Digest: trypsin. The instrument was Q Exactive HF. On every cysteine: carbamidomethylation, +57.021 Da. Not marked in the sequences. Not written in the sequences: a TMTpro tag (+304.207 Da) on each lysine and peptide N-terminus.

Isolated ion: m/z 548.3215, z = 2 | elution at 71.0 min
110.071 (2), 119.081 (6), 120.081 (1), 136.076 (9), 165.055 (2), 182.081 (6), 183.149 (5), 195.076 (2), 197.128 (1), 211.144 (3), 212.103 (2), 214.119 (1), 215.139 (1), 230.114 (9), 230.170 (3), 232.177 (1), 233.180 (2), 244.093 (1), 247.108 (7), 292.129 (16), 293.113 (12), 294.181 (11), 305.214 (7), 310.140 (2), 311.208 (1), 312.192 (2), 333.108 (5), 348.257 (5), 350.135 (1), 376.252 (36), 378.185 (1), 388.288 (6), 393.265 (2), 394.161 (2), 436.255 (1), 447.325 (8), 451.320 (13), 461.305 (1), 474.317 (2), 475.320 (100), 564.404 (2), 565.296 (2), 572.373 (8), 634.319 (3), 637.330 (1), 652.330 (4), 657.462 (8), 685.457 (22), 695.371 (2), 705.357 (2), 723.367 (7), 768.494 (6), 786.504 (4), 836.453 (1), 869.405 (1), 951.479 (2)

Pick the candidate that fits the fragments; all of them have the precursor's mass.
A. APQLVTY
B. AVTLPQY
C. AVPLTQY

C, sequence AVPLTQY. A count of matched b and y ions gives 2 for A, 5 for B and 7 for C.

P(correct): 99%
Fragment assignments:
m/z 136.076: imm. Y
m/z 182.081: y1
m/z 183.149: internal PL-28
m/z 197.128: internal VP
m/z 211.144: internal PL
m/z 212.103: internal TQ-18
m/z 215.139: internal LT
m/z 230.114: internal TQ
m/z 292.129: y2-18
m/z 293.113: y2-17
m/z 294.181: internal PLT-18
m/z 305.214: cleaved tag
m/z 310.140: y2
m/z 312.192: internal PLT
m/z 348.257: a1
m/z 376.252: b1
m/z 394.161: y3-17
m/z 447.325: a2
m/z 475.320: b2
m/z 572.373: b3
m/z 657.462: a4
m/z 685.457: b4
m/z 768.494: b5-18
m/z 786.504: b5